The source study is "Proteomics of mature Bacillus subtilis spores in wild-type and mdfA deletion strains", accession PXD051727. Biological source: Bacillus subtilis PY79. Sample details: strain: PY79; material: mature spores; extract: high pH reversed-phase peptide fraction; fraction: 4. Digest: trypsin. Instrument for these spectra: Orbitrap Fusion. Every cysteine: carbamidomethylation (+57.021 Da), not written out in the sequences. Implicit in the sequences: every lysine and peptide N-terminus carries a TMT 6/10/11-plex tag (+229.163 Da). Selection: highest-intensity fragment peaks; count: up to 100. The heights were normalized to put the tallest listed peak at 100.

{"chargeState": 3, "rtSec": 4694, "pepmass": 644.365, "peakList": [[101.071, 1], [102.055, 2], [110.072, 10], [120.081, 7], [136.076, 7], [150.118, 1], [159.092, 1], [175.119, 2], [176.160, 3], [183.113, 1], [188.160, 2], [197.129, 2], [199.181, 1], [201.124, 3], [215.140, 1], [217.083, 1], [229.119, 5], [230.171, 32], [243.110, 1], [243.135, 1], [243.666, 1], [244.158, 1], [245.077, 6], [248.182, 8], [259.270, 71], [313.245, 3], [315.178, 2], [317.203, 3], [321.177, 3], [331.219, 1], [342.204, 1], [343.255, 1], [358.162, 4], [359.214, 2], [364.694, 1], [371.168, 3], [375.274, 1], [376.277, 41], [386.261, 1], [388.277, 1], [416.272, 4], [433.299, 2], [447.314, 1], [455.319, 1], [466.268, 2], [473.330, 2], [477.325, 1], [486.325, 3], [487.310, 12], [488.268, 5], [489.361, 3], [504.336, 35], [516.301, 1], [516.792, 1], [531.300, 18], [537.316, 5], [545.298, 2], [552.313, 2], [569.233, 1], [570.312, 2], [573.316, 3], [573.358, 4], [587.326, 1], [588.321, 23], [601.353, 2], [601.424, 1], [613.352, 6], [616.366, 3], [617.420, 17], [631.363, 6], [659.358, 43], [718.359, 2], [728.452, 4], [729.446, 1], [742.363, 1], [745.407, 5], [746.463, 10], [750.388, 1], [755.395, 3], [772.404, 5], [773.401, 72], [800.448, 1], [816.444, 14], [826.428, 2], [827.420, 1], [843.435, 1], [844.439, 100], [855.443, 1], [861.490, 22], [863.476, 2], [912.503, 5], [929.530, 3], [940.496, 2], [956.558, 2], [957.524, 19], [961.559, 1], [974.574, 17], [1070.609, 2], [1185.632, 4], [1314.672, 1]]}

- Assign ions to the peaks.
  376.277: y1, 504.336: y2, 617.420: y3, 746.463: y4, 861.490: y5, 974.574: y6, 317.203: b1, 416.272: b2, 531.300: b3, 588.321: b4, 659.358: b5, 773.401: b6, 844.439: b7, 957.524: b8, 1070.609: b9, 1185.632: b10, 1314.672: b11, 486.325: y2-H2O, 487.310: y2-NH3, 244.158: y2-NH3^2, 728.452: y4-H2O, 956.558: y6-H2O, 570.312: b4-H2O, 755.395: b6-H2O, 826.428: b7-H2O, 940.496: b8-NH3, 388.277: a2, 631.363: a5, 745.407: a6, 816.444: a7, 929.530: a8, 201.124: int. LD-CO, 215.140: int. EL-CO, 217.083: int. DE-CO, 229.119: int. LD, 243.110: int. GAN, 243.135: int. EL, 245.077: int. DE, 342.204: int. ILD, 358.162: int. LDE, 101.071: immonium Q, 102.055: immonium E, 230.171: whole tag

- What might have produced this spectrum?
  SVDGANAILDELQK
Probability: 99%

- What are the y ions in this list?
  y1, y2, y3, y4, y5 and y6.

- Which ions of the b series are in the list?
  b1, b2, b3, b4, b5, b6, b7, b8, b9, b10 and b11.

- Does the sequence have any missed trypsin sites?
  No, none.